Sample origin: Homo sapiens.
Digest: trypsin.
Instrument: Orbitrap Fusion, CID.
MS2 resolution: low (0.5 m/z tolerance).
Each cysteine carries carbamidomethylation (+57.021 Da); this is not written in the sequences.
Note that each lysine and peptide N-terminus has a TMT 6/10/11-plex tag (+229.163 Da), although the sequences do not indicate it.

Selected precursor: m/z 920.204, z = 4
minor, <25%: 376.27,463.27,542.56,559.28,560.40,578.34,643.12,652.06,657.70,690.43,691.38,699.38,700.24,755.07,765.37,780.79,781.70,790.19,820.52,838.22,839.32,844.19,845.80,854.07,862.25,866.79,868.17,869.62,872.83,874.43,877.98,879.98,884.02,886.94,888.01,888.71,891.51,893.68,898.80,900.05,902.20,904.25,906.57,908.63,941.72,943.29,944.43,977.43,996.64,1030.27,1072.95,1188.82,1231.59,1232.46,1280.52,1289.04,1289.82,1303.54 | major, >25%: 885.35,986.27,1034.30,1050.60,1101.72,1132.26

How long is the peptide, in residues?
Its length is 29 residues.

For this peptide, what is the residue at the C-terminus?
Lysine (K)

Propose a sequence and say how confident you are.
- ESLPSTVSANSLYEPEGERQDSSM[+15.9949]FLDSK (prob. 99%)

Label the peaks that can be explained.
{"376.27": "y1", "463.27": "y2", "578.34": "y3", "691.38": "y4", "872.83": "y13++", "986.27": "y15++", "1050.60": "y16++", "1132.26": "y17++", "1188.82": "y18++", "1232.46": "y19++", "1289.04": "y20++", "559.28": "b3", "1303.54": "b22++", "820.52": "y5-H2O", "977.43": "y15-NH3++ or y15-H2O++", "560.40": "b3 iso1"}

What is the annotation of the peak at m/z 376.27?
The signal at m/z 376.27 corresponds to y1, namely the last residue (K), charge 1+.

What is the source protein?
Arf-GAP with coiled-coil, ANK repeat and PH domain-containing protein 2 (ACAP2, Q15057), residues 574 to 602.

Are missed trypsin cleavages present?
The count is 1, after R19.